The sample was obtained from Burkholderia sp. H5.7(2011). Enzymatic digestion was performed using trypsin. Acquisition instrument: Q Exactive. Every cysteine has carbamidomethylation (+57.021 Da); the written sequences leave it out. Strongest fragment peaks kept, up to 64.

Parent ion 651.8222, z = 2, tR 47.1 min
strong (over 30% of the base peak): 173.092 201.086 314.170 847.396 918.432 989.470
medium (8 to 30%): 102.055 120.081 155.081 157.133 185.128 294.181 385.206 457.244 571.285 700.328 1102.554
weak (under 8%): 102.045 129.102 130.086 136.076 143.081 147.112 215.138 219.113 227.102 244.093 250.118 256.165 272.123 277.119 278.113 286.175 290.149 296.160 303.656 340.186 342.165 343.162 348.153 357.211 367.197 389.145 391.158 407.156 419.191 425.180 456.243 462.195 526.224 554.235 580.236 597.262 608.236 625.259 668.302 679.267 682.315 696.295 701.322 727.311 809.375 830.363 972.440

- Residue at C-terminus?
  K, that is, lysine.

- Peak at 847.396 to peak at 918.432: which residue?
  The difference is 71.036, which corresponds to alanine (A), residue mass 71.037.

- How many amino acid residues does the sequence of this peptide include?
  11 residues.

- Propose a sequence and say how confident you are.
  AEIAAFENYFK (99%)

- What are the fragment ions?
  147.11 y1, 294.18 y2, 457.24 y3, 571.29 y4, 700.33 y5, 847.40 y6, 918.43 y7, 989.47 y8, 1102.55 y9, 201.09 b2, 314.17 b3, 385.21 b4, 456.24 b5, 129.10 y1-H2O, 130.09 y1-NH3, 682.32 y5-H2O, 830.36 y6-NH3, 972.44 y8-NH3, 296.16 b3-H2O, 367.20 b4-H2O, 173.09 a2, 286.18 a3, 357.21 a4, 143.08 AA internal, 157.13 IA-CO internal, 185.13 IA internal, 219.11 AF internal, 244.09 EN internal, 250.12 NY-CO internal, 256.17 IAA internal, 277.12 FE internal, 278.11 NY internal, 290.15 AAF internal, 348.15 AFE internal, 389.15 ENY-H2O internal, 391.16 FEN internal, 407.16 ENY internal, 419.19 AAFE internal, 425.18 NYF internal, 462.20 AFEN internal, 102.06 imm. E, 120.08 imm. F, 136.08 imm. Y

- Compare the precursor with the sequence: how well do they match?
  Calculated m/z: 651.8219; error: +0.5 ppm.